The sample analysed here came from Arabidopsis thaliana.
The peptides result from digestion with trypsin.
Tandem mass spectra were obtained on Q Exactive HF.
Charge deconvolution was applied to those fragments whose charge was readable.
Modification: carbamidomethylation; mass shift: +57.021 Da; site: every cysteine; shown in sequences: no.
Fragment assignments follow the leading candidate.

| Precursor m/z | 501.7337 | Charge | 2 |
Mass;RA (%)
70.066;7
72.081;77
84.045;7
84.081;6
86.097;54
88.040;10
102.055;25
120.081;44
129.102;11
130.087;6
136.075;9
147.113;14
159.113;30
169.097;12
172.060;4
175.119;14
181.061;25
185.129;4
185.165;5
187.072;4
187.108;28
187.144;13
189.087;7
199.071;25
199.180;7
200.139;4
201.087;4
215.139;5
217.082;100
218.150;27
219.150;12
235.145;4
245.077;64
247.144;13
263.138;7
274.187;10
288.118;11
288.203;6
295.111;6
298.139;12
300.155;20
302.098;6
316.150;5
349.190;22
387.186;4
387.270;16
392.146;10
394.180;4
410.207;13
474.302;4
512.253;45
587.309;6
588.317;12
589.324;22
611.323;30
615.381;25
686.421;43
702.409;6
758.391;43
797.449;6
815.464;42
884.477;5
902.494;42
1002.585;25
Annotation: a2 217.082, immonium V 72.081, b2 245.077, y4 512.253, immonium F 120.081, y6 758.391, y5 611.323, y2 218.150, immonium E 102.055, y3 349.190, y1 147.113, int. FV 247.144, int. FVY 410.207, int. FV-CO 219.150, y1-H2O 129.102, b3 392.146, a1 88.040, immonium Y 136.075, immonium E-H2O 84.045, int. VY 263.138, int. YM 295.111, immonium K-NH3 84.081, y1-NH3 130.087, y2-H2O 200.139, int. VYM 394.180, int. VY-CO 235.145
Peptide call: DEFVYMAK (almost certain)
Chemical formula: C46H67N9O14S
Bonds covered: 6 of 7
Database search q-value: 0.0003